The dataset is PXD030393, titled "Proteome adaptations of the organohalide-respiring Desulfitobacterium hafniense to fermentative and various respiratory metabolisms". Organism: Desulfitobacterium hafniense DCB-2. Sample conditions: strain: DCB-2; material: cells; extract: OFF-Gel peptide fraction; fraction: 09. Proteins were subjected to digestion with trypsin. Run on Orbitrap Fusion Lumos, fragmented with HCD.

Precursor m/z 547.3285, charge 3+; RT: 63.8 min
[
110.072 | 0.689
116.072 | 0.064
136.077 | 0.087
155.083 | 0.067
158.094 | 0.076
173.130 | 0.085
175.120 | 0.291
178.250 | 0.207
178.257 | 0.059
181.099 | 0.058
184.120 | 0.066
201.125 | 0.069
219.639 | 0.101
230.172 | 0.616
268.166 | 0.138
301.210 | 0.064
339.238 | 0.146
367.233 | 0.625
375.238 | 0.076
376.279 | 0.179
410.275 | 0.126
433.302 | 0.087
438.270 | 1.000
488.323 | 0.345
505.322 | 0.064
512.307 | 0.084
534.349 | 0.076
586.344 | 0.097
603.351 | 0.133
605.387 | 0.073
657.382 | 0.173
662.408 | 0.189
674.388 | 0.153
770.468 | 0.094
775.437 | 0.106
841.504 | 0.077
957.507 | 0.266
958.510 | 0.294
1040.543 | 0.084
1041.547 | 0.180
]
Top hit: [TMT6plex]-EGAVAIAHGATGK[TMT6plex] - confident
Modified residues: a TMT 6/10/11-plex tag on the N-terminus and a TMT 6/10/11-plex tag on K13
Mass error: +10.8 ppm
Intensity explained: 31%
Bonds covered: 9 of 12
Protein match: Argininosuccinate synthase (argG, B8FWX2)
Residues: 107-119
Taxon: Desulfitobacterium hafniense
Order not fixed by the main ion series: E1-V4
Ion assignments: {"y1": 376.279, "y2": 433.302, "y3": 534.349, "y4": 605.387, "y5": 662.408, "b4": 586.344, "b5": 657.382, "b6": 770.468, "b7": 841.504, "imm(H)": 110.072, "intact tag": 230.172}